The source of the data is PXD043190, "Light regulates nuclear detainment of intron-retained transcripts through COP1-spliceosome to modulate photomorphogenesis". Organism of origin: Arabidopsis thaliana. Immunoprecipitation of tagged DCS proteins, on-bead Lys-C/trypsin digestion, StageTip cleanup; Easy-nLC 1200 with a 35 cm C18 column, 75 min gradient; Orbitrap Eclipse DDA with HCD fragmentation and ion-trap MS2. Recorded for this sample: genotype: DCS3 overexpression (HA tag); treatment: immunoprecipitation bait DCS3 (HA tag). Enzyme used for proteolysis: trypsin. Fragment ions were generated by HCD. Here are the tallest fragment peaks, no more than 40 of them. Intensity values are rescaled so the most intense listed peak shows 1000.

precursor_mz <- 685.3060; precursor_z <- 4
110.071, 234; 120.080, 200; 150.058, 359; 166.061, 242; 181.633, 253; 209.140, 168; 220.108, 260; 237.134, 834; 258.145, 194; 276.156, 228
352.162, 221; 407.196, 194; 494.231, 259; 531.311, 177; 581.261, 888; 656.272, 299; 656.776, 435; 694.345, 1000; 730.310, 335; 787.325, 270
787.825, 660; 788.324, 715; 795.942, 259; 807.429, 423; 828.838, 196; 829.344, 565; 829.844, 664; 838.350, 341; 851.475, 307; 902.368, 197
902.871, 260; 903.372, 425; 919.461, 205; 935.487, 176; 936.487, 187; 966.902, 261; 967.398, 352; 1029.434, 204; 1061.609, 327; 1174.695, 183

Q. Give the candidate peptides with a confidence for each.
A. VHDYNFDHPDAFDTEQLLSSMEK
Posterior probability: 0.99
Also possible: none

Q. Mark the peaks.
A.
y2: 276.156
y3: 407.196
y4: 494.231
y5: 581.261
y6: 694.345
y7: 807.429
y8: 935.487
b2: 237.134
b3: 352.162
b11++: 656.272
b13++: 787.325
b15++: 902.368
y2-H2O: 258.145
b14-H2O++: 828.838
a2: 209.140
imm(H): 110.071
imm(F): 120.080
b11++ 13C: 656.776
b15++ 13C: 902.871
b15++ 13C2: 903.372
y8 13C: 936.487

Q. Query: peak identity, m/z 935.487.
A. m/z 935.487 is due to y8, that is, the last 8 residues (QLLSSMEK), charge 1+.

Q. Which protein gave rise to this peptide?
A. Uridine kinase-like protein 3 (UKL3, Q8VYB2), residues 93 to 115 (shared; other genes: 4).

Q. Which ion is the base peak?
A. At m/z 694.345 the ion is y6, which denotes the last 6 residues (LSSMEK), charge 1+.

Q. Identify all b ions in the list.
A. b2, b3, b11, b13 and b15.